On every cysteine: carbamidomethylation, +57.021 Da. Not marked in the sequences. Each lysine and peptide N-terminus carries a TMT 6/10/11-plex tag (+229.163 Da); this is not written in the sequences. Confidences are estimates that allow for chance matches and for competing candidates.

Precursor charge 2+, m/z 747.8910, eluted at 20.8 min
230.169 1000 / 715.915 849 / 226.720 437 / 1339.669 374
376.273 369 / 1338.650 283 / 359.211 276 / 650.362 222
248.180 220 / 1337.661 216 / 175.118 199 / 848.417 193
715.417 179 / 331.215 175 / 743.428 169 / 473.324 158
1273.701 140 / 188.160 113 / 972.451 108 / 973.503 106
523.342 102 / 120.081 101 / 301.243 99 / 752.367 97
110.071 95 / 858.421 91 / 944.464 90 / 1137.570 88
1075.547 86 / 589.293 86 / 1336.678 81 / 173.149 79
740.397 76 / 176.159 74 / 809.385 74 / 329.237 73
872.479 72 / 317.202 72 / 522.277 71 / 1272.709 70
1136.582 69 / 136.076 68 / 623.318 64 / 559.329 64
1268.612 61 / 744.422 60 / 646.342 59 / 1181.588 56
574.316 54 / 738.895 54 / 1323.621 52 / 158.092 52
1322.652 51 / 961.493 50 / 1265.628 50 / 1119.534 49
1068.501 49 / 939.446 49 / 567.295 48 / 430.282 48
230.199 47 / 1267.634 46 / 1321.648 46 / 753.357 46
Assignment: EYTEGYFK
Confidence: 0.99
Runners-up: none close
Chemical formula: C65[13C]8H105N11[15N]2O20
Monoisotopic mass: 1493.7808 Da
Share of listed intensity explained: 37%
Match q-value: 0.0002
Neutral mass: 1493.767 Da
Identified fragments:
120.081  Imm-F
136.076  Imm-Y
230.169  whole tag
331.215  a1
359.211  b1
376.273  y1
522.277  b2
523.342  y2
623.318  b3
738.895  prec-H2O^2
743.428  y4
744.422  y4 isotope
752.367  b4
809.385  b5
872.479  y5
944.464  a6
972.451  b6
973.503  y6
1119.534  b7
1136.582  y7
1137.570  y7 isotope

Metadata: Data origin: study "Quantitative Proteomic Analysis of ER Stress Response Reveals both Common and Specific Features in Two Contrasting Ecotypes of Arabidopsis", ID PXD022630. The sample is from Arabidopsis thaliana. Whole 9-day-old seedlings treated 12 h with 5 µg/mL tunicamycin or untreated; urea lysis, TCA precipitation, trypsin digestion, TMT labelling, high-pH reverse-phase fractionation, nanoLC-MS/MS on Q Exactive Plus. Proteins were digested with trypsin. Fragmented using HCD.